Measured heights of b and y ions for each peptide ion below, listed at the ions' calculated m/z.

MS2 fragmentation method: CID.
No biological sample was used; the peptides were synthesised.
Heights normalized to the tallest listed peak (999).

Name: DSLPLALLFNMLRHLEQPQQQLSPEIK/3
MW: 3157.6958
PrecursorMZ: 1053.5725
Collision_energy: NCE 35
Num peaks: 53
413.20 15 b(4)
486.29 197 y(4)
526.29 15 b(5)
573.32 121 y(5)
584.32 61 y(10) 2+
597.32 30 b(6)
648.35 15 y(11) 2+
686.41 76 y(6)
710.41 91 b(7)
742.92 15 b(13) 2+
769.41 30 y(13) 2+
811.45 136 b(14) 2+
814.47 61 y(7)
823.49 30 b(8)
837.94 76 y(14) 2+
867.99 242 b(15) 2+
915.99 166 y(15) 2+
932.51 575 b(16) 2+
942.53 197 y(8)
970.56 15 b(9)
972.54 106 y(16) 2+
996.54 983 b(17) 2+
1038.06 61 y(17) 2+
1045.07 30 b(18) 2+
1070.58 30 y(9)
1084.60 15 b(10)
1095.08 242 y(18) 2+
1109.10 91 b(19) 2+
1167.64 711 y(10)
1168.61 969 y(19) 2+
1173.13 136 b(20) 2+
1215.64 45 b(11)
1225.15 530 y(20) 2+
1237.15 91 b(21) 2+
1281.70 500 y(21) 2+
1293.70 333 b(22) 2+
1295.70 166 y(11)
1317.22 378 y(22) 2+
1328.73 303 b(12)
1337.21 363 b(23) 2+
1373.76 151 y(23) 2+
1422.28 999 y(24) 2+
1424.74 227 y(12)
1450.26 318 b(25) 2+
1478.83 30 y(25) 2+
1484.83 106 b(13)
1506.80 166 b(26) 2+
1537.82 45 y(13)
1621.89 30 b(14)
1674.88 30 y(14)
1734.97 30 b(15)
1864.01 61 b(16)
1992.07 76 b(17)

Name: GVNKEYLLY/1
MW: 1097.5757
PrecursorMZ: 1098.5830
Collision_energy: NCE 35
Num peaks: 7
399.24 30 b(4)
528.28 80 b(5)
691.34 130 b(6)
804.43 370 b(7)
828.45 20 y(6)
917.51 999 b(8)
942.49 30 y(7)

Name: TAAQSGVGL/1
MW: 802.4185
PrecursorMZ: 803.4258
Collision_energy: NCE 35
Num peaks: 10
244.13 20 b(3)
288.19 40 y(3)
372.19 90 b(4)
432.25 90 y(5)
459.22 110 b(5)
516.24 140 b(6)
560.30 90 y(6)
615.31 999 b(7)
631.34 290 y(7)
672.33 180 b(8)

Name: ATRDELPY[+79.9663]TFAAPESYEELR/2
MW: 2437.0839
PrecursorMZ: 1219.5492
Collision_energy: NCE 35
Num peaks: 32
417.25 30 y(3)
444.22 150 b(4)
546.29 40 y(4)
573.26 390 b(5)
686.35 509 b(6)
709.35 40 y(5)
783.40 20 b(7)
796.38 180 y(6)
821.86 10 b(14) 2+
876.88 10 y(14) 2+
925.43 30 y(7)
946.91 10 b(16) 2+
1022.48 999 y(8)
1026.43 50 b(8)
1075.95 60 b(18) 2+
1093.52 340 y(9)
1127.48 70 b(9)
1132.49 10 b(19) 2+
1133.51 130 y(18) 2+
1164.55 140 y(10)
1184.03 40 y(19) 2+
1274.55 70 b(10)
1311.62 140 y(11)
1345.58 260 b(11)
1412.67 70 y(12)
1416.62 669 b(12)
1642.71 110 b(14)
1655.70 70 y(13)
1729.75 10 b(15)
1752.75 859 y(14)
1865.84 280 y(15)
1994.88 40 y(16)

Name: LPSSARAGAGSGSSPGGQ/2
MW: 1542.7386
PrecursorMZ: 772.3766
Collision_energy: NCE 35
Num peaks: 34
261.12 10 y(3)
298.18 10 b(3)
358.17 629 y(4)
445.20 140 y(5)
456.25 20 b(5)
532.24 10 y(6)
589.26 50 y(7)
593.79 20 b(14) 2+
612.35 130 b(6)
623.79 20 y(15) 2+
642.32 30 b(15) 2+
667.31 50 y(16) 2+
670.83 90 b(16) 2+
676.29 60 y(8)
683.38 90 b(7)
699.34 150 b(17) 2+
715.83 490 y(17) 2+
733.31 150 y(9)
740.40 100 b(8)
804.35 40 y(10)
811.44 230 b(9)
861.37 80 y(11)
868.46 70 b(10)
932.41 100 y(12)
955.50 130 b(11)
1012.52 100 b(12)
1088.51 100 y(13)
1099.55 190 b(13)
1159.55 60 y(14)
1186.58 999 b(14)
1246.58 50 y(15)
1333.61 80 y(16)
1340.66 20 b(16)
1397.68 60 b(17)

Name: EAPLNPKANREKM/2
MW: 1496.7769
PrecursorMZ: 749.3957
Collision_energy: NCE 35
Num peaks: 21
278.15 10 y(2)
411.22 10 b(4)
438.74 10 y(7) 2+
487.27 30 y(8) 2+
525.27 30 b(5)
544.29 80 y(9) 2+
546.30 10 b(10) 2+
563.30 30 y(4)
610.82 60 b(11) 2+
649.36 999 y(11) 2+
674.87 440 b(12) 2+
677.34 80 y(5)
684.87 440 y(12) 2+
821.45 10 b(8)
876.47 30 y(7)
973.52 539 y(8)
1087.57 110 y(9)
1091.60 20 b(10)
1200.65 10 y(10)
1220.64 30 b(11)
1297.70 20 y(11)

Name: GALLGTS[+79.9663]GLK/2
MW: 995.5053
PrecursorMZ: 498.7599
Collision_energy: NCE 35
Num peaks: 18
147.11 10 y(1)
242.15 260 b(3)
260.20 30 y(2)
317.22 30 y(3)
321.65 10 y(6) 2+
355.23 340 b(4)
378.19 20 y(7) 2+
412.26 70 b(5)
434.73 280 y(8) 2+
470.25 999 y(9) 2+
484.22 80 y(4)
513.30 30 b(6)
585.26 70 y(5)
642.29 749 y(6)
737.32 30 b(8)
755.37 230 y(7)
850.41 30 b(9)
868.45 20 y(8)

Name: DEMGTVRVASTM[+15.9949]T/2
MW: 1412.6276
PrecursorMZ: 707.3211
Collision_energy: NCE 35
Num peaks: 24
245.08 30 b(2)
267.10 90 y(2)
368.15 70 y(3)
376.12 20 b(3)
433.14 10 b(4)
455.18 270 y(4)
526.22 70 y(5)
534.19 70 b(5)
574.27 20 b(11) 2+
585.29 90 y(11) 2+
625.29 90 y(6)
633.25 70 b(6)
647.79 260 b(12) 2+
649.81 130 y(12) 2+
781.39 160 y(7)
789.36 110 b(7)
880.46 80 y(8)
888.42 150 b(8)
959.46 999 b(9)
981.50 30 y(9)
1038.52 80 y(10)
1046.49 190 b(10)
1147.54 150 b(11)
1169.57 10 y(11)

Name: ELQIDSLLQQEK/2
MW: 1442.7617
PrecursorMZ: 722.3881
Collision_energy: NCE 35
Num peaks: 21
243.13 20 b(2)
276.16 60 y(2)
371.19 160 b(3)
404.21 270 y(3)
484.28 100 b(4)
532.27 639 y(4)
599.30 90 b(5)
601.32 350 y(10) 2+
645.36 629 y(5)
657.87 20 y(11) 2+
686.34 50 b(6)
758.44 200 y(6)
799.42 190 b(7)
845.47 440 y(7)
912.50 360 b(8)
960.50 999 y(8)
1040.56 210 b(9)
1073.58 480 y(9)
1168.62 70 b(10)
1201.64 80 y(10)
1297.66 120 b(11)

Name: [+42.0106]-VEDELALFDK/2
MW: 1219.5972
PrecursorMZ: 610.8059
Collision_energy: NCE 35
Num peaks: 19
262.14 270 y(2)
271.13 60 b(2)
297.17 20 y(5) 2+
386.16 80 b(3)
409.21 999 y(3)
475.75 90 y(8) 2+
515.20 350 b(4)
522.29 839 y(4)
540.27 879 y(9) 2+
593.33 959 y(5)
628.28 380 b(5)
699.32 969 b(6)
706.41 330 y(6)
812.40 829 b(7)
835.46 110 y(7)
950.48 240 y(8)
959.47 420 b(8)
1074.50 50 b(9)
1079.53 110 y(9)

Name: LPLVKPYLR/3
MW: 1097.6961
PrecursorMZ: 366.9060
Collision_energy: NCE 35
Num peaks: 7
211.14 108 b(2)
274.66 81 y(4) 2+
338.71 54 y(5) 2+
388.24 108 y(6) 2+
444.79 999 y(7) 2+
493.31 999 y(8) 2+
548.32 108 y(4)

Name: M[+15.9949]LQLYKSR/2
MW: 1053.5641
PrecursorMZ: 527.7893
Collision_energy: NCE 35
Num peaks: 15
175.12 90 y(1)
261.13 210 b(2)
262.15 310 y(2)
389.19 769 b(3)
390.25 480 y(3)
397.73 210 y(6) 2+
454.27 120 y(7) 2+
502.27 230 b(4)
553.31 769 y(4)
665.33 170 b(5)
666.39 999 y(5)
793.43 30 b(6)
794.45 939 y(6)
880.46 80 b(7)
907.54 70 y(7)